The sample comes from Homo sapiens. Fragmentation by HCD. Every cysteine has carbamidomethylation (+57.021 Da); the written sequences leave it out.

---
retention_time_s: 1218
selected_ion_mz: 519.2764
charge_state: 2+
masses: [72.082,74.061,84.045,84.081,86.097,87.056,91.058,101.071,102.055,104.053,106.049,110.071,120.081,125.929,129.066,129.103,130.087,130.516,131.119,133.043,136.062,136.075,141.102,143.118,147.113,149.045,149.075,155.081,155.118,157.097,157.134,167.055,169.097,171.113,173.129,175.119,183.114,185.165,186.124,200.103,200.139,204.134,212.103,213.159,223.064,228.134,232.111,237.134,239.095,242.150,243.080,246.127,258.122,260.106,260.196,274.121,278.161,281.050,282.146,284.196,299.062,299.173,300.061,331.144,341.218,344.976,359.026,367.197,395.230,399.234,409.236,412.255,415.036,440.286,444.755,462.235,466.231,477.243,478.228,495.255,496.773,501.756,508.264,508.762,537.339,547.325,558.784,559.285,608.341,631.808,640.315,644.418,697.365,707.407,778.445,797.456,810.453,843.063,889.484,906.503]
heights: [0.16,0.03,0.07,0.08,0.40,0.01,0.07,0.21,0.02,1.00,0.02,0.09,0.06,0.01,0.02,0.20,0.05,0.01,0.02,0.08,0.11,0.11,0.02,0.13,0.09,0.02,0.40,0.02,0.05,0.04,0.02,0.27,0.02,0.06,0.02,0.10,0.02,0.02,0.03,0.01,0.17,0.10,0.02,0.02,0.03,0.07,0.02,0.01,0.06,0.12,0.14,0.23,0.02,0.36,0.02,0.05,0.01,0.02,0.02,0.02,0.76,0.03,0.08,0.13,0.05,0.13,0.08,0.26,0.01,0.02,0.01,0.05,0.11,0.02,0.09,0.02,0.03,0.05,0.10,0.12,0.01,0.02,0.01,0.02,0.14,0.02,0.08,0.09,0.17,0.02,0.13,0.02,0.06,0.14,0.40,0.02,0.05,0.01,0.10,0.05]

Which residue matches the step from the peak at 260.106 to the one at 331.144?
It works out to 71.038, which fits alanine (A) (residue mass 71.037).

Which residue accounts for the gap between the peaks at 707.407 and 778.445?
The gap amounts to 71.038; the matching residue is alanine (A) at residue mass 71.037.

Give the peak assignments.
72.082 immonium V; 84.045 immonium Q-NH3; 84.081 immonium K-NH3; 86.097 immonium L/I; 101.071 immonium Q; 104.053 immonium M; 129.103 y1-H2O; 130.087 y1-NH3; 136.075 immonium Y; 143.118 int(AV-CO); 147.113 y1; 171.113 int(AV); 185.165 int(VI-CO); 186.124 y2-H2O; 200.103 int(QA); 204.134 y2; 213.159 int(VI); 232.111 a2; 242.150 int(IQ); 243.080 b2-NH3; 260.106 b2; 284.196 int(AVI); 299.173 int(QAV); 331.144 b3; 341.218 int(VIQ); 367.197 y3; 412.255 int(QAVI); 462.235 int(IQYG); 477.243 y4-H2O; 478.228 y4-NH3; 495.255 y4; 608.341 y5; 707.407 y6; 778.445 y7; 889.484 y8-NH3; 906.503 y8

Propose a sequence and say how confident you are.
1. MQAVIQYGK (prob. 99%)

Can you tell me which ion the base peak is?
The peak at m/z 104.053 is the ion immonium M, which here means the immonium ion of methionine.

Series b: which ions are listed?
b2 and b3.

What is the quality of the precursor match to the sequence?
By calculation the m/z is 519.2761, which means an error of +0.7 ppm.

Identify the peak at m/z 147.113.
Identity of m/z 147.113: y1 - the last residue (K), charge 1+.